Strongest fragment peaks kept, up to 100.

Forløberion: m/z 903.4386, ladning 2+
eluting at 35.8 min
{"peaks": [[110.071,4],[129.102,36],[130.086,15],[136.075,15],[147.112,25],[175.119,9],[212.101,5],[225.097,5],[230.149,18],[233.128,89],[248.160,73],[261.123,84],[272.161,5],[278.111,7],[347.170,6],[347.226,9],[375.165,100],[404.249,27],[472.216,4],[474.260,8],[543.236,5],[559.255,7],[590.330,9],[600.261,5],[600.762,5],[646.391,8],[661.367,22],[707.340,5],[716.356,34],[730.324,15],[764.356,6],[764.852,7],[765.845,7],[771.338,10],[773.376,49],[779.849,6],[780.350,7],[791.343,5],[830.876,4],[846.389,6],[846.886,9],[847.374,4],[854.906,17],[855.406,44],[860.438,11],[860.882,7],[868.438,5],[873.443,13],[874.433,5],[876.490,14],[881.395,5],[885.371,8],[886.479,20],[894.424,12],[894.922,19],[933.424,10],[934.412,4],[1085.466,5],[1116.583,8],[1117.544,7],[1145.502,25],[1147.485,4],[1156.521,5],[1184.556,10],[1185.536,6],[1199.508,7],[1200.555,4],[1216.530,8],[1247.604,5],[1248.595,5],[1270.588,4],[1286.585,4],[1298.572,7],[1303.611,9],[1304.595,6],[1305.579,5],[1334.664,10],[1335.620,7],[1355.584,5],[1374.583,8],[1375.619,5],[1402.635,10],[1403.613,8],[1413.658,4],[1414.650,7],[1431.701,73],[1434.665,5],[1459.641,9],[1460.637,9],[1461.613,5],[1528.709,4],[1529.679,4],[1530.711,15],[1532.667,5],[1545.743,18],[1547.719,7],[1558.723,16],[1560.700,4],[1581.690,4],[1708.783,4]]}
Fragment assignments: 129.102 (y_1-H2O+); 130.086 (y_1-NH3+); 136.075 (imm. Y); 147.112 (y_1+); 212.101 (int NP); 230.149 (y_2-H2O+); 233.128 (a_2+); 248.160 (y_2+); 261.123 (b_2+); 278.111 (int YN); 347.170 (a_3+); 347.226 (y_3+); 375.165 (b_3+); 404.249 (y_4+); 472.216 (b_4+); 559.255 (b_5+); 590.330 (y_5+); 600.261 (b_11-NH3++); 600.762 (b_11-NH3++ isotope); 661.367 (y_6+); 707.340 (y_13-H2O++); 716.356 (y_13++); 730.324 (b_13++); 764.852 (y_14-NH3++); 771.338 (b_14-NH3++); 773.376 (y_14++); 779.849 (b_14++); 780.350 (b_14++ isotope); 846.389 (y_15-NH3++); 846.886 (y_15-NH3++ isotope); 854.906 (y_15++); 873.443 (y_8+); 894.424 (parent-H2O++); 894.922 (parent-NH3++); 933.424 (b_8+); 1116.583 (y_10+); 1145.502 (b_10+); 1199.508 (b_11-NH3+); 1216.530 (b_11+); 1247.604 (y_11+); 1334.664 (y_12+); 1402.635 (b_12+); 1431.701 (y_13+); 1459.641 (b_13+); 1460.637 (b_13+ isotope); 1528.709 (y_14-NH3+); 1530.711 (a_14+); 1545.743 (y_14+); 1558.723 (b_14+)
Top hit: PYNPSMSRPDAWGVTK
Match probability: 0.99
PTMs: none | Chemical formula: C80H120N22O24S | Precursor error: +3.3 ppm | Explained intensity: 74% | Backbone bonds with an ion: 13 of 15 | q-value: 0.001 | From protein: Betaine--homocysteine S-methyltransferase 1 (Bhmt, O35490) | Position in protein: 362-377 | Protein's organism: Mus musculus | Measured neutral mass: 1804.863 Da | Residues the ladder does not order: S7-R8, P9-D10

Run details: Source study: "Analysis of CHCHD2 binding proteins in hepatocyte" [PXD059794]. The sample was prepared from Mus musculus. Experimental condition: material: primary hepatocytes; genotype: overexpression of human CHCHD2 (adenovirus); extract: co-immunoprecipitation eluate. For digestion, trypsin was used. The instrument in this experiment was Q Exactive HF.